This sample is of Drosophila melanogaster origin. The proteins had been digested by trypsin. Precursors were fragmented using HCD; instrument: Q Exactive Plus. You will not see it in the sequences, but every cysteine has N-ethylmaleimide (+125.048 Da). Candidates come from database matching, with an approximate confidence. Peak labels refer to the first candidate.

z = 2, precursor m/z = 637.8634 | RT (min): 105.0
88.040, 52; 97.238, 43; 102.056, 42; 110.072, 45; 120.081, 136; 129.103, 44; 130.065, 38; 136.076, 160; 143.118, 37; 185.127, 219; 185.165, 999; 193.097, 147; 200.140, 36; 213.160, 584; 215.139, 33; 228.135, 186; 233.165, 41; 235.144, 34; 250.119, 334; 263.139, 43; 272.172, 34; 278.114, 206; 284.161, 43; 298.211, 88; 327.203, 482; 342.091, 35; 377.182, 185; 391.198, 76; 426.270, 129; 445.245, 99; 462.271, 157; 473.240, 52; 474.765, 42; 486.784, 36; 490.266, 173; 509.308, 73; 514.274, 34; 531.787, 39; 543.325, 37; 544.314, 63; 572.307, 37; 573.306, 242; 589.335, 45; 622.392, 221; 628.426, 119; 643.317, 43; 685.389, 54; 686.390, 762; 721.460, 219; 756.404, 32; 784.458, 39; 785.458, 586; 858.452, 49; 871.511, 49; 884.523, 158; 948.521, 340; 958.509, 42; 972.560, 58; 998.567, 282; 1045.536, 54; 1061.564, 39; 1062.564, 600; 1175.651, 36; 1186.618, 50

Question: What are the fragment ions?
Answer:
y1 185.127
y2 298.211
y3 426.270
y4 573.306
y5 686.390
y6 785.458
y7 948.521
y7 2+ 474.765
y8 1062.564
y8 2+ 531.787
y9 1175.651
b2 213.160
b3 327.203
b4 490.266
b5 589.335
y4-CH4SO 509.308
y5-CH4SO 622.392
y6-CH4SO 721.460
y7-CH4SO 884.523
y8-CH4SO 998.567
y8-NH3 1045.536
b4-NH3 473.240
b5-NH3 572.307
b6-NH3 685.389
a2 185.165
a4 462.271
int LN-CO 200.140
int LN 228.135
int YV-CO 235.144
int NY-CO 250.119
int YV 263.139
int NY 278.114
int NYV 377.182
int LNY 391.198
imm(Y) 136.076

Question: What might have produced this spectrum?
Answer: VLNYVLM(ox)QLR(+10)
ID confidence: 99%

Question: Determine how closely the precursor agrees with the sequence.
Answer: From the calculated m/z, 637.8619, an error of +2.4 ppm follows.

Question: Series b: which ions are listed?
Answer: b2, b3, b4 and b5.

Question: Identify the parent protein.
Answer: Ran GTPase-activating protein (RanGAP, Q9VIW3), residues 539 to 548.

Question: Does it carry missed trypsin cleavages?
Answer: Count: 0.